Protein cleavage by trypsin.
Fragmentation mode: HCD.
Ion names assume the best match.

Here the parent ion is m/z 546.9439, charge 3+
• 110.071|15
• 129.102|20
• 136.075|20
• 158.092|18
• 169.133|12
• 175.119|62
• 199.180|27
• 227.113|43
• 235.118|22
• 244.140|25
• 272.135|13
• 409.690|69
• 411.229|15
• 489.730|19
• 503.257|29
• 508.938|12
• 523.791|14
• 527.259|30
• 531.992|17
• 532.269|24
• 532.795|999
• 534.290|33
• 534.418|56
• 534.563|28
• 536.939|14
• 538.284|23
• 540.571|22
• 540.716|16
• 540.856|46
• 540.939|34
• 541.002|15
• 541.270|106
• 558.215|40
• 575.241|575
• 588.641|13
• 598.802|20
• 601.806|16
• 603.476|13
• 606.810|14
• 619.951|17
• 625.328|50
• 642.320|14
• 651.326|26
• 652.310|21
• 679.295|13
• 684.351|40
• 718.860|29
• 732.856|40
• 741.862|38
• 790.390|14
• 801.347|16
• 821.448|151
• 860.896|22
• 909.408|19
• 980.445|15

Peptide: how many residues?
Length: 14 residues.

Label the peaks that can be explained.
175.119  y1 +R
625.328  y5
821.448  y7 +PV
411.229  y7 2+
532.795  y9 2+ +SR
684.351  y12 2+ +STD
741.862  y13 2+ +N[Deamidated]
272.135  b2 +RN[Deamidated]
575.241  b5 +STD
409.690  b7 2+ +SR
651.326  b12 2+
732.856  b13 2+ +Y
158.092  y1-NH3
523.791  y9-H2O 2+
558.215  b5-NH3
801.347  b7-NH3
642.320  b12-H2O 2+
244.140  a2
540.939  parent-H2O 3+
541.270  parent-NH3 3+
136.075  imm. Y

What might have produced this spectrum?
RN[Deamidated]STDSRPVSVTYR, probability 99%